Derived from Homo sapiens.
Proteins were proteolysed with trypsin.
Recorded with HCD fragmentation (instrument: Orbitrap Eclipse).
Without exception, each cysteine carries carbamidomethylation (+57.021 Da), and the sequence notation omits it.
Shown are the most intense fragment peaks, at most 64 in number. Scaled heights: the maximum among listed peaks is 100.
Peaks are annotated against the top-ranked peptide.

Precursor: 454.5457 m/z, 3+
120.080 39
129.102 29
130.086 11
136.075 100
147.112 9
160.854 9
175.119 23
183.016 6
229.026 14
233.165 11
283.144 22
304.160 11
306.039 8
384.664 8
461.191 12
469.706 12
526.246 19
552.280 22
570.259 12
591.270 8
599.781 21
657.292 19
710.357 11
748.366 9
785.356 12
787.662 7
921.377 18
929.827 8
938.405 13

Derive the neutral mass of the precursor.
1360.615 Da, which is the difference m/z − 1.00728 multiplied by 3.

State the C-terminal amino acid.
Arginine, written R.

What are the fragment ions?
y1 +R = 175.119 | y2 +E = 304.160 | y4 +HE = 570.259 | y5 +S = 657.292 | y6 +Q = 785.356 | y7 +H[+15.9949] = 938.405 | y7^2 = 469.706 | y8^2 +L = 526.246 | y9^2 +F = 599.781 | y6-NH3^2 = 384.664 | y7-NH3 = 921.377 | y7-NH3^2 = 461.191 | y9-NH3^2 = 591.270 | a2 = 283.144 | imm. F = 120.080 | imm. Y = 136.075

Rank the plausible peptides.
YFLH[+15.9949]QSHEER [strong]

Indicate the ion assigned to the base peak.
That's imm. Y at m/z 136.075, in other words the immonium ion of tyrosine.

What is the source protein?
Ferritin heavy chain (FTH1, P02794), residues 55 to 64.

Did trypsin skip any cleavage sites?
No site was missed.